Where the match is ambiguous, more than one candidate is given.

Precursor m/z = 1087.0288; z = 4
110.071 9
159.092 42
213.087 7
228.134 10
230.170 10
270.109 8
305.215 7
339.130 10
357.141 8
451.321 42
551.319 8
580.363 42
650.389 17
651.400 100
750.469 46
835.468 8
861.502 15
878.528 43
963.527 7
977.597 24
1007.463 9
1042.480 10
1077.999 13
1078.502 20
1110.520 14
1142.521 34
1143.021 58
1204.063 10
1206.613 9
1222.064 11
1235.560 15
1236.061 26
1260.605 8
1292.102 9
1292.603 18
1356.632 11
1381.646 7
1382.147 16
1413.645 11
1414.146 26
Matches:
* [+304.2071]-M[+15.9949]VVGGAQAGDSGTYHC[+57.0215]TAAEWIQDPDGSWVQVAEK[+304.2071] 0.99
Modified residues: a TMTpro tag on the N-terminus, oxidation on M1, carbamidomethylation on C16 and a TMTpro tag on K35; Precursor error: +3.4 ppm; Bonds covered: 17 of 34; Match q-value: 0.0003; Protein match: Immunoglobulin superfamily member 8 (Igsf8, Q8R366); Position in protein: 253-287; Neutral mass: 4344.086 Da; Residues the ladder does not order: M1-V2, G4-A6, A8-D10, S11-A18, Q23-D24, P25-W29
Matched peaks: Imm-H at 110.071 | Imm-W at 159.092 | int. DP at 213.087 | int. VQ at 228.134 | int. PDG at 270.109 | tag ion at 305.215 | int. PDGS at 357.141 | y(1) at 451.321 | b(2) at 551.319 | y(2) at 580.363 | b(3) at 650.389 | y(3) at 651.400 | y(4) at 750.469 | b(6) at 835.468 | y(5)-17 at 861.502 | y(5) at 878.528 | b(7) at 963.527 | y(6) at 977.597 | b(18)^2 at 1042.480 | b(19)^2 at 1077.999 | b(19)^2 13C at 1078.502 | b(20)^2 at 1142.521 | b(20)^2 13C at 1143.021 | b(10) at 1206.613 | b(21)^2 at 1235.560 | b(21)^2 13C at 1236.061 | b(22)^2 at 1292.102 | b(22)^2 13C at 1292.603 | b(24)^2 at 1413.645 | b(24)^2 13C at 1414.146

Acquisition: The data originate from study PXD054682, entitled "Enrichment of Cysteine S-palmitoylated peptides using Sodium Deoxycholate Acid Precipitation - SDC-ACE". Organisms in this study: Acyrthosiphon pisum and Mus musculus. Recorded for this sample: material: tissue membrane protein fraction (pooled TMT mix of six tissues); tmt channels: kidney, heart, brain, liver, brown adipose tissue, white adipose tissue (2 replicates each), tissue mixture; extract: SDC-ACE enriched de-palmitoylated peptides; method: TMTpro labelling, high pH RP fractionation, Orbitrap Exploris 480, HCD; fraction: high pH fraction 05. The peptides result from digestion with trypsin. Fragmentation was carried out by HCD.